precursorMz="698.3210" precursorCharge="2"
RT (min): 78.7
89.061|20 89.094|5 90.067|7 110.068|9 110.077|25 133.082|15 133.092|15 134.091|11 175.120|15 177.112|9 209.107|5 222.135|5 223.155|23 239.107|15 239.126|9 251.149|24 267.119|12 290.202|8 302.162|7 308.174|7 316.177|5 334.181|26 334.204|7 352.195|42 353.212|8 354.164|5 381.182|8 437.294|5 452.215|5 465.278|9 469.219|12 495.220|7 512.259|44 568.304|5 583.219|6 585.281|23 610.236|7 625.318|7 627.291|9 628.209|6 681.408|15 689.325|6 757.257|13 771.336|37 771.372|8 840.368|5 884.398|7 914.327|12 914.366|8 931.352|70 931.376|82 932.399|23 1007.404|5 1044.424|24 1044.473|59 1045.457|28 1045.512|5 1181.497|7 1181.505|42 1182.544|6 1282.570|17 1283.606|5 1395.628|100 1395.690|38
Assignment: ITHIC[+57.0215]GSDAHER
Chance of being right: 99%
Explained intensity: 38%
Bond coverage: 8 of 11
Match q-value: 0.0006
Taxon: Helicobacter pylori
Assigned peaks: y1+ = 175.120; y4+ = 512.259; y5+ = 627.291; y7+ = 771.336; y8+ = 931.376; y9+ = 1044.473; y10+ = 1181.505; y11+ = 1282.570; b3+ = 352.195; b4+ = 465.278; b5+ = 625.318; b8+ = 884.398; y8-NH3+ = 914.327; b3-H2O+ = 334.181; b9-H2O++ = 469.219; parent-H2O++ = 689.325

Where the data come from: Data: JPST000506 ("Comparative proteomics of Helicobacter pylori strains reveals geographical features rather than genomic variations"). Sample conditions: organism: Helicobacter pylori. Peptides were generated by digestion with trypsin.